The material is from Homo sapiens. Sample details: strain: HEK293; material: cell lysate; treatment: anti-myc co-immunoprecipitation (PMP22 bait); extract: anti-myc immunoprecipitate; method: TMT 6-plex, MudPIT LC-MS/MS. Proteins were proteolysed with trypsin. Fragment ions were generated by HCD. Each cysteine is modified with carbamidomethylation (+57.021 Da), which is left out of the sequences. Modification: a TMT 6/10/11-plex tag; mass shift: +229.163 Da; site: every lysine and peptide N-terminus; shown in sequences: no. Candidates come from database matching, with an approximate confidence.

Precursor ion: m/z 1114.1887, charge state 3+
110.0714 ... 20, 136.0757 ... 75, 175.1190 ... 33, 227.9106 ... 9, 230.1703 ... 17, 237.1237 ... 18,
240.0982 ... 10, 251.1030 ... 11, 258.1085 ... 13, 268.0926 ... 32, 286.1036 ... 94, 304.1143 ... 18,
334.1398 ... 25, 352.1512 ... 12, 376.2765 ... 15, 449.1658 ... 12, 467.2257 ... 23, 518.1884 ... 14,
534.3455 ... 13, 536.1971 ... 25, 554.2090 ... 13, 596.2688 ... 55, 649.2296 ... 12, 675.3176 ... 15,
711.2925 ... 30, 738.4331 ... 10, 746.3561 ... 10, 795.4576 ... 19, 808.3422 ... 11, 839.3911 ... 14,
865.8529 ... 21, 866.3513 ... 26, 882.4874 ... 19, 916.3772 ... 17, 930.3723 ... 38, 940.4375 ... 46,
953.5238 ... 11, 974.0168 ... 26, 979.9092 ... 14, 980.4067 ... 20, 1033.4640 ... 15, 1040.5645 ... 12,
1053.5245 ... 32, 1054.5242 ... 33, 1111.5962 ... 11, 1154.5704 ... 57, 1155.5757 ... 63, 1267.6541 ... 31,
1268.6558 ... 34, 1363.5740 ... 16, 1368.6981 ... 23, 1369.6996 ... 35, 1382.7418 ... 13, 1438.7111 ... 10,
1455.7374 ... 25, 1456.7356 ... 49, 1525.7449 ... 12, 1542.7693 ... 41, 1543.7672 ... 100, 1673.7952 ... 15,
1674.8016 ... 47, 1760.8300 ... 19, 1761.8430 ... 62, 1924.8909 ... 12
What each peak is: 930.3723 [b(15)++], 866.3513 [b(14)++ iso1], 865.8529 [b(14)++], 980.4067 [b(16)++ iso1], 110.0714 [imm(H)], 882.4874 [y(7)], 795.4576 [y(6)], 230.1703 [tag ion], 1363.5740 [b(11)], 675.3176 [b(4)], 1033.4640 [b(8)], 376.2765 [y(1)], 979.9092 [b(16)++], 1382.7418 [y(13)], 534.3455 [y(3)], 1040.5645 [y(9)], 953.5238 [y(8)], 808.3422 [b(13)++], 1111.5962 [y(10)], 746.3561 [b(5)], 738.4331 [y(5)]
Candidate: DSQDASAEQSDHDDEVASLASASGGFGTK
Posterior probability: 0.99
Mods: only the fixed ones
Calculated monoisotopic mass: 3339.5381 Da
Precursor mass error: +1.9 ppm
Cleavages seen: 16 of 28
Taxon: Homo sapiens
Measured neutral mass: 3339.544 Da
Residues the ladder does not order: D1-D4, S6-E8, Q9-D11, H12-D13, A17-L19, G25-F26, G27-T28